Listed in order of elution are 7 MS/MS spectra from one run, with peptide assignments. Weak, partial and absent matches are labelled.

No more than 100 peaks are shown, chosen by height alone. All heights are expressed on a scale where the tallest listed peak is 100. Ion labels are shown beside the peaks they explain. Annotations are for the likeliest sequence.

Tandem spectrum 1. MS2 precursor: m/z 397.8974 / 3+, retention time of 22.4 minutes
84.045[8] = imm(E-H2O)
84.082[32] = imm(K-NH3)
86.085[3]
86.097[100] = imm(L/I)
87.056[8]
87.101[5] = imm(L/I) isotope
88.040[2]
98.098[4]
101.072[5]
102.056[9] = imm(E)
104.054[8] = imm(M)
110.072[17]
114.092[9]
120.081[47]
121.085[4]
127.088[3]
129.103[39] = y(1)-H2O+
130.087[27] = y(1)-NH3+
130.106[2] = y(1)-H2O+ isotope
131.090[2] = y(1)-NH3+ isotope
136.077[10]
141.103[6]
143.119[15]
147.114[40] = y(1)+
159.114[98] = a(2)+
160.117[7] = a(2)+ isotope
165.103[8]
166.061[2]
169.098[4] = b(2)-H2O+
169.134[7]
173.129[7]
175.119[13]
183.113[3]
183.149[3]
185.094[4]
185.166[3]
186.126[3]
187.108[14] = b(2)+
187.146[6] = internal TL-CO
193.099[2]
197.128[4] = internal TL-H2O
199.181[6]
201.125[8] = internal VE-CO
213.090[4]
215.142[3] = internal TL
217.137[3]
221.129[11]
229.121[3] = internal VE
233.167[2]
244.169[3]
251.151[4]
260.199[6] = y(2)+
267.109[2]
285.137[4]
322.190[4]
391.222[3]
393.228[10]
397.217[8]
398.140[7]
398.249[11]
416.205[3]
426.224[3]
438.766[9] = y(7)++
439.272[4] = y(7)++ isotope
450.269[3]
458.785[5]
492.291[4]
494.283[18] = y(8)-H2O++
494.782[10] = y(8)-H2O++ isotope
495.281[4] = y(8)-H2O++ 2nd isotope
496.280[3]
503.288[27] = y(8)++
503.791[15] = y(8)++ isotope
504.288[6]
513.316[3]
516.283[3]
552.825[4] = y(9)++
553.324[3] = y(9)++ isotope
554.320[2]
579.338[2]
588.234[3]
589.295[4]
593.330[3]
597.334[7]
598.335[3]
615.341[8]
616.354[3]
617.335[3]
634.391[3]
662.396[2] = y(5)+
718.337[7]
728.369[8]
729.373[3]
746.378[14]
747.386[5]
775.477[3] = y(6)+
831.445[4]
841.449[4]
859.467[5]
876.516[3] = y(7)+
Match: SVETLK(me)EMIK - good, 85%
Mods: methylation on K6 | Source protein: Pyruvate kinase PKM (PKM, P14618) | Residues: 57-66 | Species: Homo sapiens

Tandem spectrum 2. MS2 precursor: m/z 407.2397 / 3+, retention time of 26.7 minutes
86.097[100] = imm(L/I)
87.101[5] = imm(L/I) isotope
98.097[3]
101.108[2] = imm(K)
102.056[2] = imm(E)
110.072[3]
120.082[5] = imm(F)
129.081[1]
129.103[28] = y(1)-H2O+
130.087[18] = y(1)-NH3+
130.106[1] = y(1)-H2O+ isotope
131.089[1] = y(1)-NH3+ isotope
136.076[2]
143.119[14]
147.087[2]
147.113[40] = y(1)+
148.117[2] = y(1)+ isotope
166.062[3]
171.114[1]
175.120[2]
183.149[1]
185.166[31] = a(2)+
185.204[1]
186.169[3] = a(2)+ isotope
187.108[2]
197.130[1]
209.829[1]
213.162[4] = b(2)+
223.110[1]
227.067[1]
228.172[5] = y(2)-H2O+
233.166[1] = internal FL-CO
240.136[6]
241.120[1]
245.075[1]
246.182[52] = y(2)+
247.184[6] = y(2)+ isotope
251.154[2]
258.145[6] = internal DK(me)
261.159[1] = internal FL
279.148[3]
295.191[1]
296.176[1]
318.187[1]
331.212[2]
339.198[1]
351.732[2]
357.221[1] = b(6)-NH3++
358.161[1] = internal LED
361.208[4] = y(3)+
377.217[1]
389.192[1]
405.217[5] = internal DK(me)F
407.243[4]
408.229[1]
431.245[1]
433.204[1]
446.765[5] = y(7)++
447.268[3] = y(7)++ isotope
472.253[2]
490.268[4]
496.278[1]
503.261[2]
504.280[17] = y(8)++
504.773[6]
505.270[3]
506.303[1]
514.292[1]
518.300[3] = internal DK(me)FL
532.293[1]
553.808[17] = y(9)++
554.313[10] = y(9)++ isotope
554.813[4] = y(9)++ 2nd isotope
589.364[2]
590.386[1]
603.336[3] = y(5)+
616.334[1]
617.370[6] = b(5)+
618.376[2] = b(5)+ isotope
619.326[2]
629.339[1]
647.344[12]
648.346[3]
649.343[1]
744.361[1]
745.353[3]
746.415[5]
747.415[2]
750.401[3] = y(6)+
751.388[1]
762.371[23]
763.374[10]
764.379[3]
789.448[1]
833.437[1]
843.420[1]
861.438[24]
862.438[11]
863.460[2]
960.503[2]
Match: LVDK(me)FLEDVK - good, 85%
Mods: methylation on K4 | Source protein: Alpha-1-antitrypsin (SERPINA1, P01009) | Residues: 150-159 | Species: Homo sapiens

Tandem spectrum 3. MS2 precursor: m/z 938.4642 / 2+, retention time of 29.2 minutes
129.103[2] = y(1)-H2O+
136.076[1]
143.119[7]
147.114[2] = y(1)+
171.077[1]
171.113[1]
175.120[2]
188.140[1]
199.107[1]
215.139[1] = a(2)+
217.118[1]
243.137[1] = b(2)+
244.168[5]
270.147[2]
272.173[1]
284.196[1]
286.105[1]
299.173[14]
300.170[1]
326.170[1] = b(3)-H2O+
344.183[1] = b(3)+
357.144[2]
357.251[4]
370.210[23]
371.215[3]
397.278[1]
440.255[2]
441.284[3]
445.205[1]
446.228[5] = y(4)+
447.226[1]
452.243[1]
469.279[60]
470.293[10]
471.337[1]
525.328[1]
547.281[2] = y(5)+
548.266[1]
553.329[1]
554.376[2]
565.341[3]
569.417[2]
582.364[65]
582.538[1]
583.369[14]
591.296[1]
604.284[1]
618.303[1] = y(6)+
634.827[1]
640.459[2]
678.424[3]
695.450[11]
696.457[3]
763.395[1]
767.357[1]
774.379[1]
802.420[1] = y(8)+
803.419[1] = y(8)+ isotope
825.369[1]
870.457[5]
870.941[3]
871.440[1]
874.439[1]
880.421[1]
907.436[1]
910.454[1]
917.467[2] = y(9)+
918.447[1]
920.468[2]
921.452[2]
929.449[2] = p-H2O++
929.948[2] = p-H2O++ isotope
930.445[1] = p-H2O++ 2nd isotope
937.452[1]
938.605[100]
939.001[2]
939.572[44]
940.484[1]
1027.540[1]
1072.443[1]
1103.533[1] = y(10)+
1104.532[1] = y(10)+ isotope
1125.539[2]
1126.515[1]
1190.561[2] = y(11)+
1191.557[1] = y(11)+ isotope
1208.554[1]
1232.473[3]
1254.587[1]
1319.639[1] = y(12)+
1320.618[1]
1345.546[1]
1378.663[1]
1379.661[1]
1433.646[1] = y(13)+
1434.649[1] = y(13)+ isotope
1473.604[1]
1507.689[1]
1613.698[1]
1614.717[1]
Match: IETVNESWN(deam)ALATPSDK - good, 90%
Mods: deamidation on N9 | Source protein: Cytoplasmic aconitate hydratase (ACO1, P21399) | Residues: 616-632 | Species: Homo sapiens

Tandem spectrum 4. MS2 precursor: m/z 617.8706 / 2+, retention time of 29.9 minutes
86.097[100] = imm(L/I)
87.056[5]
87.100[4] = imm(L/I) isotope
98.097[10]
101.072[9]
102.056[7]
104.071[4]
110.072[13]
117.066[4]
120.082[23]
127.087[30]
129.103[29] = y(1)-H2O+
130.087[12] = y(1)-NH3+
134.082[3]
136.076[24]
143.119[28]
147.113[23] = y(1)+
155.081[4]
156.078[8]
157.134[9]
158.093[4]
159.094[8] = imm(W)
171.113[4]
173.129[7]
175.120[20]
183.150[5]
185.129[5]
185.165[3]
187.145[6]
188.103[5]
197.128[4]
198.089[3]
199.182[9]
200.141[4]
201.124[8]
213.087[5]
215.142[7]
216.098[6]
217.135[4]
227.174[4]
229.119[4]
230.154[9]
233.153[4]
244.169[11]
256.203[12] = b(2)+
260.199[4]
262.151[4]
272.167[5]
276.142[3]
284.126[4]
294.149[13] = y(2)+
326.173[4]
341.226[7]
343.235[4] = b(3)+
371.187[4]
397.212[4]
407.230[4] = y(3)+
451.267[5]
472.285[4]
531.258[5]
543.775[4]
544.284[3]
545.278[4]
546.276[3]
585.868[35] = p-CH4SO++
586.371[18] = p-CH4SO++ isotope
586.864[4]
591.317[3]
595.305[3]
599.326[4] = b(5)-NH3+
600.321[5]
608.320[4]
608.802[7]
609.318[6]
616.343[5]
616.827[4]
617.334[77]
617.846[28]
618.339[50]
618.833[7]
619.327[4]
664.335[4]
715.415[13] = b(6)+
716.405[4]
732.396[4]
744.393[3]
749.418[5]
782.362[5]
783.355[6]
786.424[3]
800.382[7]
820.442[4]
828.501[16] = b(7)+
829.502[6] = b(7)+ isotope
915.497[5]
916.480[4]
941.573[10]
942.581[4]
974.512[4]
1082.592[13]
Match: K(me)LSSWVLLM(ox)K - good, 90%
Mods: methylation on K1 and oxidation on M9 | Source protein: Alpha-1-antitrypsin (SERPINA1, P01009) | Residues: 258-267 | Species: Homo sapiens

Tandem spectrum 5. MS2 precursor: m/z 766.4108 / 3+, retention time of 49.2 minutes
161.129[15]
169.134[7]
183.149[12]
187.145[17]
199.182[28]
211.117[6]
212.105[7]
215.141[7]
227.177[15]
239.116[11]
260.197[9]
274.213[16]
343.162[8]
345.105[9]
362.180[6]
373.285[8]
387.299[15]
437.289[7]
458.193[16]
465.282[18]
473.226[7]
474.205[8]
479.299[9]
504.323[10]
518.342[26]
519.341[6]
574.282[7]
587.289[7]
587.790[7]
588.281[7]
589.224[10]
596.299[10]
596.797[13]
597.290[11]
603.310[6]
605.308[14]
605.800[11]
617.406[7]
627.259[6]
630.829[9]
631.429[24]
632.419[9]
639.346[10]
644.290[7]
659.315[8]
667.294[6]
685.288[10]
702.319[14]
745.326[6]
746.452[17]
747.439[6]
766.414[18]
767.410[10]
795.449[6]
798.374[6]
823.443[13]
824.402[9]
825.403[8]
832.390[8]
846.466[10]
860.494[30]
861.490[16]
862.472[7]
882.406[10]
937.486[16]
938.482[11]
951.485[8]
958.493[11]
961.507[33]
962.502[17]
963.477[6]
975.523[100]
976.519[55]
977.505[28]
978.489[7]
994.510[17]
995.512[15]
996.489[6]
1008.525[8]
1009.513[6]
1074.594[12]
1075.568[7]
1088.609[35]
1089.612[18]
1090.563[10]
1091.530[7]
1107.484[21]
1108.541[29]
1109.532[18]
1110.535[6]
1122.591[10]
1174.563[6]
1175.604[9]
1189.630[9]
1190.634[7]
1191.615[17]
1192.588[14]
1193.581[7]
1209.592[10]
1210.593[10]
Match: no confident match

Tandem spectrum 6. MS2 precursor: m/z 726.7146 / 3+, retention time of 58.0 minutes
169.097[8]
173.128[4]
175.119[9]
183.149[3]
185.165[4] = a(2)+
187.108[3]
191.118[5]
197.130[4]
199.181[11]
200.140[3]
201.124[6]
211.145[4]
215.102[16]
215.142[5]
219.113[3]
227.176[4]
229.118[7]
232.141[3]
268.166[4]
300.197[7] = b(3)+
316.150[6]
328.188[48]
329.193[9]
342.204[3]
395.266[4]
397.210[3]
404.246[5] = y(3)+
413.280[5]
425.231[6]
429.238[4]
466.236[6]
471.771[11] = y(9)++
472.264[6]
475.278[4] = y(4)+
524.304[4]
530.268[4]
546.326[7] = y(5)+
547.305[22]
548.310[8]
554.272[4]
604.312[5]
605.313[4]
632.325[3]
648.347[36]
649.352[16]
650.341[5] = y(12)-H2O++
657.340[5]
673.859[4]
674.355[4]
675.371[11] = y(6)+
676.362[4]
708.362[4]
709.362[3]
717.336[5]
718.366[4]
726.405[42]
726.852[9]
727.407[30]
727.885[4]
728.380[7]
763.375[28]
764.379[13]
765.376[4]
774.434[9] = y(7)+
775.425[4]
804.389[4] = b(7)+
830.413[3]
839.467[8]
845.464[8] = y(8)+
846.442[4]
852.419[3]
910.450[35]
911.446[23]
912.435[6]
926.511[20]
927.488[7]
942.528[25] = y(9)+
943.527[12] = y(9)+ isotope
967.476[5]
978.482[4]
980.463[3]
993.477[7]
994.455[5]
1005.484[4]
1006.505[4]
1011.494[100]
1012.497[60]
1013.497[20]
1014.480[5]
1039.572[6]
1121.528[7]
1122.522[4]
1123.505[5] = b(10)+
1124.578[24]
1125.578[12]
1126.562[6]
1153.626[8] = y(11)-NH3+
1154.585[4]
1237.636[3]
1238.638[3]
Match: LVSQDNFGFDLPAVEAATKK(fo) - fair, 80%; LVSQDNFGFDLPAVEAATK(fo)K - speculative, 10%
The site of the modification is ambiguous.
Source protein: Spectrin beta chain, non-erythrocytic 1 (SPTBN1, Q01082) | Residues: 444-463 | Species: Homo sapiens

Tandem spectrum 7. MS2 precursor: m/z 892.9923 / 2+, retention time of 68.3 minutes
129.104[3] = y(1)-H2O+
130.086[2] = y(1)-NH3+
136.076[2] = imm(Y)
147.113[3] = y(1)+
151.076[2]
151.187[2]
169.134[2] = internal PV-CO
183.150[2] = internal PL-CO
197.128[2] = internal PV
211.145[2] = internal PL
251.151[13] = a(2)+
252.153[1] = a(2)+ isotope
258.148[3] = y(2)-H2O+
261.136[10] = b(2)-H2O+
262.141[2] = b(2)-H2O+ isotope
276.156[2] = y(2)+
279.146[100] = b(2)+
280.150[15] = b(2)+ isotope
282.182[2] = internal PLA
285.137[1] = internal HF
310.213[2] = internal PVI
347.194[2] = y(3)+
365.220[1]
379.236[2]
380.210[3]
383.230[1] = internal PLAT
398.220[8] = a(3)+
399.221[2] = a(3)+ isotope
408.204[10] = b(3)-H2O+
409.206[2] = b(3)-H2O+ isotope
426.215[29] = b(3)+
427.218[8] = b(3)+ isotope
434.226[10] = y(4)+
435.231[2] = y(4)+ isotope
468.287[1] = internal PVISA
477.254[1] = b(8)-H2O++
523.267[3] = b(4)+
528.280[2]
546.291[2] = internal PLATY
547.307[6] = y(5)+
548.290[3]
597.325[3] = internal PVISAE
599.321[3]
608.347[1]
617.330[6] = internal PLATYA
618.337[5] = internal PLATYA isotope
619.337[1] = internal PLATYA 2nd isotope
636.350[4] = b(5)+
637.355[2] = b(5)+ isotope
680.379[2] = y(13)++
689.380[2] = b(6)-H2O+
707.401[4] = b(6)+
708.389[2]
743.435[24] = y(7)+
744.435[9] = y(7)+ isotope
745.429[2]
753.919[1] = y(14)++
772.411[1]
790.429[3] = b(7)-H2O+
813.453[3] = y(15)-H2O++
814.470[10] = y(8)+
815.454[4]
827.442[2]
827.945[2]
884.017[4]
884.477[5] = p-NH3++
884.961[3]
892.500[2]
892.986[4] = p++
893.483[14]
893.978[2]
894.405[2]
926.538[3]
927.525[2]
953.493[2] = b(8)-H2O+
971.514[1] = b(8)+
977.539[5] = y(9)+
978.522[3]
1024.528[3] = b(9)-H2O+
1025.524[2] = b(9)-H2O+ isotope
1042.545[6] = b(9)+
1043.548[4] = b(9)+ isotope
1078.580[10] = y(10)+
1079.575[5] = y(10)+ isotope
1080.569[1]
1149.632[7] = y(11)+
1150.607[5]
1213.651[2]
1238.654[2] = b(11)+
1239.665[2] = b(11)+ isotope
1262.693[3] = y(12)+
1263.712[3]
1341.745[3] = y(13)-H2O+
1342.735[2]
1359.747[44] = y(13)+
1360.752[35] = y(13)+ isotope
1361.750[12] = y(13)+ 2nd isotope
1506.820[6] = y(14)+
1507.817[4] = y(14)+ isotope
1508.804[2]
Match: (fo)-IHFPLATYAPVISAEK - fair, 70%

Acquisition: Species: Homo sapiens. The sample: material: kidney biopsy, formalin-fixed paraffin-embedded; clinical group: focal segmental glomerulosclerosis (children). Peptides were generated by digestion with trypsin. Data were collected with HCD fragmentation on Q Exactive HF.